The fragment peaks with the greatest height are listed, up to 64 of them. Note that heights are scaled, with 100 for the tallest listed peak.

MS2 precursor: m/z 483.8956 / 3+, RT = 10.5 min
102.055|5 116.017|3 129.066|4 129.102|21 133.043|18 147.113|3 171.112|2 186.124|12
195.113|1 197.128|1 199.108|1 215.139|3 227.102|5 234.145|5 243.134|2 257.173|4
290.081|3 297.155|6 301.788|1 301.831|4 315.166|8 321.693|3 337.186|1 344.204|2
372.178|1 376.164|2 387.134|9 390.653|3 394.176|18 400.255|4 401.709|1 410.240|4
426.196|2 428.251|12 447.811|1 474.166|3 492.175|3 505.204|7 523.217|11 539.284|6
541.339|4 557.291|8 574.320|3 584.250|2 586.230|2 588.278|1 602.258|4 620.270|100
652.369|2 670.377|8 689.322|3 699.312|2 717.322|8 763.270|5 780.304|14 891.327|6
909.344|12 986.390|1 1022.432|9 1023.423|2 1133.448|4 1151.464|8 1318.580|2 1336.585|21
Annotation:
E immonium: 102.055
y1-H2O: 129.102
C(cam) immonium: 133.043
y1: 147.113
b2: 171.112
internal-GK: 186.124
internal-PE-CO: 199.108
internal-EI-CO: 215.139
internal-PE: 227.102
y2: 234.145
internal-EI: 243.134
internal-EC[Carbamidomethyl]: 290.081
internal-GKE-H2O: 297.155
internal-GKE: 315.166
internal-EIE: 372.178
y3-H2O: 376.164
internal-EC[Carbamidomethyl]P: 387.134
y6++: 390.653
y3: 394.176
a4: 400.255
b4-H2O: 410.240
b4: 428.251
internal-PEC[Carbamidomethyl]S: 474.166
y4-H2O: 505.204
y4: 523.217
b5: 541.339
y5-H2O: 602.258
y5: 620.270
b6-H2O: 652.369
b6: 670.377
y6-NH3: 763.270
y6: 780.304
y7-H2O: 891.327
y7: 909.344
y8: 1022.432
y9: 1151.464
y11-H2O: 1318.580
y11: 1336.585
Peptide call: IGKEIEC[Carbamidomethyl]PEC[Carbamidomethyl]SK
Reliability: 0.99
Close rivals: n/a
Modifications: carbamidomethylation on C7 and carbamidomethylation on C10
Molecular formula: C59H100N16O22S2
Share of listed intensity explained: 83%
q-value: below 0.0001
Source protein: Uncharacterized protein (SMACR_00508, A0A8S9A3A0)
Location: 70-81
Observed mass: 1448.665 Da
Peptide ends: one end was not made by the enzyme

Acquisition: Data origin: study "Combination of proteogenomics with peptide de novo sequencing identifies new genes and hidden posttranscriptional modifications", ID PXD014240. Sample from Sordaria macrospora. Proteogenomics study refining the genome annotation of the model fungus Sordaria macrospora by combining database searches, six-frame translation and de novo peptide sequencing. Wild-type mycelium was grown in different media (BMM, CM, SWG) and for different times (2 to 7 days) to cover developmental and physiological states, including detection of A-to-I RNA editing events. Conditions of this sample: strain: R19027 (wild type); genotype: wild type; genome: PRJNA391581; material: mycelium; time: 7 days; medium: BMM liquid medium; method: trypsin digestion, pH 8. The enzyme used for digestion was trypsin.